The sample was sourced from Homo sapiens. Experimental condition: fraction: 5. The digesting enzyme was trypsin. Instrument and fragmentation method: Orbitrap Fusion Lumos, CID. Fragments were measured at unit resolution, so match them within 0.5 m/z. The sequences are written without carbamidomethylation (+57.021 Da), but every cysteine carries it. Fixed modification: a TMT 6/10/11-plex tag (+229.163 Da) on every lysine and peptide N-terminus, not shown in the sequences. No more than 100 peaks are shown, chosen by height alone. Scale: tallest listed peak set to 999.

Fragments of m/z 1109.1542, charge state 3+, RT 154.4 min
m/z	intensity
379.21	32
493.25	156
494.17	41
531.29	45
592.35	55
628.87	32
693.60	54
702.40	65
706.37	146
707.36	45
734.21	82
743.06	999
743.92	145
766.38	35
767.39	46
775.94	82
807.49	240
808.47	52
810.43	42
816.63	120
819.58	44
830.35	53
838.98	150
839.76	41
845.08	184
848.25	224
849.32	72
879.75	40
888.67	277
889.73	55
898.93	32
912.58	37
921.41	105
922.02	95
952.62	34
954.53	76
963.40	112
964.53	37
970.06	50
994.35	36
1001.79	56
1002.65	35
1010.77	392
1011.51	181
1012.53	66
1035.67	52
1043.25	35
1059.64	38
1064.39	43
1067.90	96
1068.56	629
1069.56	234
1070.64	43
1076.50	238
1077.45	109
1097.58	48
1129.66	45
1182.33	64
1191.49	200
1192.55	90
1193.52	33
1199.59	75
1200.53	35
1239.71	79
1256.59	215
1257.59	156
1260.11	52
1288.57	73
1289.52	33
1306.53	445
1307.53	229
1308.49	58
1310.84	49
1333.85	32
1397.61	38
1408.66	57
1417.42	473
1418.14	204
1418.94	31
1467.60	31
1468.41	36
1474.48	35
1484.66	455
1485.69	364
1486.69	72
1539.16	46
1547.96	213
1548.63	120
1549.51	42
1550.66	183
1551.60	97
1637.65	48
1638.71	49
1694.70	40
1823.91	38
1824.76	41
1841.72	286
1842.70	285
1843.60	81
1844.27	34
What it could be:
1. N(deam)GEEGMDIDDPFSGFPMGMGGFTNVNFGR	fairly high, 95%
Modifications: deamidation on N1
Molecular formula: C141[13C]4H210N35[15N]O48S3
Error: +1.3 ppm
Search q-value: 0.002
Protein: DnaJ homolog subfamily B member 1 (DNAJB1, P25685)
Location: 120-148
Neutral mass: 3324.441 Da
Annotation: 379.21 y3, 493.25 y4, 592.35 y5, 706.37 y6, 807.49 y7, 954.53 y8, 1011.51 y9, 1068.56 y10, 1199.59 y11, 1256.59 y12, 628.87 y12++, 1484.66 y14, 743.06 y14++, 816.63 y15++, 845.08 y16++, 888.67 y17++, 1010.77 y19++, 1067.90 y20++, 1239.71 y23++, 531.29 b3, 963.40 b7, 1076.50 b8, 1191.49 b9, 1306.53 b10, 1550.66 b12, 775.94 b12++, 1637.65 b13, 1694.70 b14, 1841.72 b15, 921.41 b15++, 970.06 b16++, 1129.66 b19++, 1260.11 b22++, 1417.42 b25++, 1547.96 b27++, 830.35 b6-H2O, 1288.57 b10-H2O, 838.98 b14-H2O++, 848.25 b6 or b14++, 494.17 y4 isotope, 707.36 y6 isotope, 808.47 y7 isotope, 964.53 b7 isotope, 1012.53 y9 isotope, 1069.56 y10 isotope, 1077.45 b8 isotope, 1192.55 b9 isotope, 1200.53 y11 isotope, 1257.59 y12 isotope, 1307.53 b10 isotope, 1485.69 y14 isotope, 1551.60 b12 isotope, 1638.71 b13 isotope, 1842.70 b15 isotope